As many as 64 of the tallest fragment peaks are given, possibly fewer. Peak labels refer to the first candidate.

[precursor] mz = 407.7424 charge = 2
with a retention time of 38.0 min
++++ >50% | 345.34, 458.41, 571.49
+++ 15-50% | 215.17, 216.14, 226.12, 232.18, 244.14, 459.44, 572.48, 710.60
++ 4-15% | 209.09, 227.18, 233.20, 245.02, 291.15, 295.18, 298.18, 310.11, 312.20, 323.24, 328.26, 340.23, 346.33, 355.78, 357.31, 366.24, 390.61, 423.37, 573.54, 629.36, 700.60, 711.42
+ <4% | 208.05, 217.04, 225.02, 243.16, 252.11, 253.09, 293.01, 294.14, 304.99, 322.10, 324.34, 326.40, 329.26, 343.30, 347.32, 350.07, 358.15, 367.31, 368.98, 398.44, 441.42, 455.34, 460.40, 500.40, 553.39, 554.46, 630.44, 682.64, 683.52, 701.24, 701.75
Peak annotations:
* 232.18 = y2 +GR
* 345.34 = y3 +I
* 458.41 = y4 +L
* 571.49 = y5 +L
* 700.60 = y6 +E
* 244.14 = b2 +NE
* 357.31 = b3 +L
* 215.17 = y2-NH3
* 328.26 = y3-NH3
* 441.42 = y4-NH3
* 554.46 = y5-NH3
* 683.52 = y6-NH3
* 226.12 = b2-H2O
* 340.23 = b3-NH3
* 216.14 = a2
* 358.15 = b3 isotope
* 459.44 = y4 isotope
* 572.48 = y5 isotope
Possible identities:
1. NELLIGR	possible, 45%
2. NELILGR	possible, 45%
3. ENILLGR	unlikely, 10%

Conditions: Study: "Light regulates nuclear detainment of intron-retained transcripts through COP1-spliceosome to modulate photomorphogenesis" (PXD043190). The sample is from Arabidopsis thaliana. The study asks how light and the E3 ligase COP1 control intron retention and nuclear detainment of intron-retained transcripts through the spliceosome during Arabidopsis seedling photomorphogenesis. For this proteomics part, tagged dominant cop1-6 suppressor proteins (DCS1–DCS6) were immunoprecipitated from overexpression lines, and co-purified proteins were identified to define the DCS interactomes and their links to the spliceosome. Conditions of this sample: genotype: DCS4 overexpression (Flag tag); treatment: immunoprecipitation bait DCS4 (Flag tag). The protease used was trypsin. Note that the data were acquired on Orbitrap Fusion with HCD fragmentation. MS2 resolution: low (0.5 m/z tolerance).